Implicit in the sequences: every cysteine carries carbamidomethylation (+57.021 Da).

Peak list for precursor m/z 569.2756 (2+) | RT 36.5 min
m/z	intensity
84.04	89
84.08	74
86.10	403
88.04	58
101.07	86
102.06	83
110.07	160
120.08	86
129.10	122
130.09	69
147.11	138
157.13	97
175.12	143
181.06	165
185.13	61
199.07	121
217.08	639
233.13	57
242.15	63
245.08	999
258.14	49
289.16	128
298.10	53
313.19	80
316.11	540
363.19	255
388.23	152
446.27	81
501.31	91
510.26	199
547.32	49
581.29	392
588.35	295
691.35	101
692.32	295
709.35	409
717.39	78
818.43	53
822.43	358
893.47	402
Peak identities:
* 245.08 = b2
* 217.08 = a2
* 316.11 = b3
* 709.35 = y6
* 86.10 = imm L/I
* 893.47 = y8
* 581.29 = y5
* 822.43 = y7
* 692.32 = y6-NH3
* 363.19 = y3
* 510.26 = y4
* 147.11 = y1
* 129.10 = y1-H2O
* 691.35 = y6-H2O
* 157.13 = int. AL-CO
* 84.04 = imm E-H2O
* 120.08 = imm F
* 101.07 = imm Q
* 102.06 = imm E
* 313.19 = int. ALQ
* 84.08 = imm K-NH3
* 130.09 = y1-NH3
* 242.15 = int. LQ
* 185.13 = int. AL
* 88.04 = a1
* 298.10 = b3-H2O
* 258.14 = y2-H2O
Possible peptides: {"DEALQAFSEK": "99%"}
Modifications: none
Calculated monoisotopic mass: 1136.5350 Da
Error: +1.5 ppm
Backbone bonds with an ion: 7 of 9
Protein: Uncharacterized protein (SMACR_05937, A0A8S8ZE80)
Location: 326-335
Organism: Sordaria macrospora
Observed mass: 1136.537 Da

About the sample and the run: The sample comes from Sordaria macrospora. Conditions of this sample: strain: R19027 (wild type); genotype: wild type; genome: PRJNA391581; material: mycelium; time: 7 days; medium: BMM liquid medium; method: trypsin digestion, pH 8. Cleavage enzyme: trypsin.